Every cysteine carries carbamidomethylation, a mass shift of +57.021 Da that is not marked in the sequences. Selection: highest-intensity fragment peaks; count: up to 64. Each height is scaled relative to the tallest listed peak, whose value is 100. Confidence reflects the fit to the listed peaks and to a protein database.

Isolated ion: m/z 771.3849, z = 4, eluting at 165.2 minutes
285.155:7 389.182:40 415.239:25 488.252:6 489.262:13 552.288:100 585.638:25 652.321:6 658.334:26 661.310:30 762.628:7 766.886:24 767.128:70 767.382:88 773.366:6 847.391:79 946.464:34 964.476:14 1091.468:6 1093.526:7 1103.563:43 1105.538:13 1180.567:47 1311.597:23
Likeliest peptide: QGVLKNPHSFINTTPHMSFVWGDDNIK (90%)
Chemical formula: C139H208N38O40S
From protein: Probable malate:quinone oxidoreductase 2 (mqo2, Q88NF9)
Position in protein: 104-130
Species: Pseudomonas putida
Observed mass: 3081.510 Da
Peaks accounted for: 489.262 = y4; 661.310 = y6; 847.391 = y7; 946.464 = y8; 1093.526 = y9; 1180.567 = y10; 1311.597 = y11; 773.366 = y13(2+); 285.155 = b3; 766.886 = precursor-18(4+); 767.128 = precursor-17(4+); 767.382 = precursor-17(4+) isotope

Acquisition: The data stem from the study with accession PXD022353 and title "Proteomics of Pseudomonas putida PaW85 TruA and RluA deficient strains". organism=Pseudomonas putida KT2440. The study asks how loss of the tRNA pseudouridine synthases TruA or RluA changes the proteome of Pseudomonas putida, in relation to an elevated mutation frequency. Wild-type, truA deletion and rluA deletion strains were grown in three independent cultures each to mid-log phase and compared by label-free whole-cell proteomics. Sample conditions: strain: PaW85 (KT2440 isogenic); material: whole cells; genotype: truA deletion; medium: M9 glucose + casamino acids; time: mid-log phase. The enzyme used for digestion was trypsin. Instrument for these spectra: LTQ Orbitrap XL.